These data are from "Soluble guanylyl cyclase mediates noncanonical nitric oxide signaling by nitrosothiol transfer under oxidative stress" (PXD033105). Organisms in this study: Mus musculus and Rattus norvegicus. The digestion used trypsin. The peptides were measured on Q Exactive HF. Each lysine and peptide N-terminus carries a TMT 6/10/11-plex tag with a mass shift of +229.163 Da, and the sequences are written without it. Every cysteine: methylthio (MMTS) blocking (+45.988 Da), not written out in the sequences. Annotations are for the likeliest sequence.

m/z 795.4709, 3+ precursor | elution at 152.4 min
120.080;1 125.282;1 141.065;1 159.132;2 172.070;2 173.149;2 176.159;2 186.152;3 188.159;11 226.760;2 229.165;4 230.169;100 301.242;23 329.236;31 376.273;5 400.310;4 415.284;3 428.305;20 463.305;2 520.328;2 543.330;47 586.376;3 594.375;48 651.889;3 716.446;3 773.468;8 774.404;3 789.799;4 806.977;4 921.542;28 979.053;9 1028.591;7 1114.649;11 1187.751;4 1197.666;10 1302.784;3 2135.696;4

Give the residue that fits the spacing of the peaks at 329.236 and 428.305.
Spacing 99.069 -> valine (V), residue mass 99.068.

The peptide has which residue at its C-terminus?
Lysine, written K.

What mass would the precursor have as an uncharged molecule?
In daltons, 2383.391, from (m/z − 1.00728) × 3.

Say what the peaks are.
376.273 y1 +K
463.305 y2 +S
520.328 y3 +G
716.446 y5 +PV
773.468 y6 +G
1187.751 y8 +GK
594.375 y8^2
651.889 y9^2 +D
921.542 y15^2
979.053 y16^2 +D
1028.591 y17^2 +V
329.236 b1 +V
428.305 b2 +V
543.330 b3 +D
1197.666 b10
301.242 a1
400.310 a2
789.799 precursor-17^3
172.070 int. GN
415.284 int. GK
230.169 intact tag

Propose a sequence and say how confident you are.
VVDALGNAIDGKGPVGSK
Confidence: high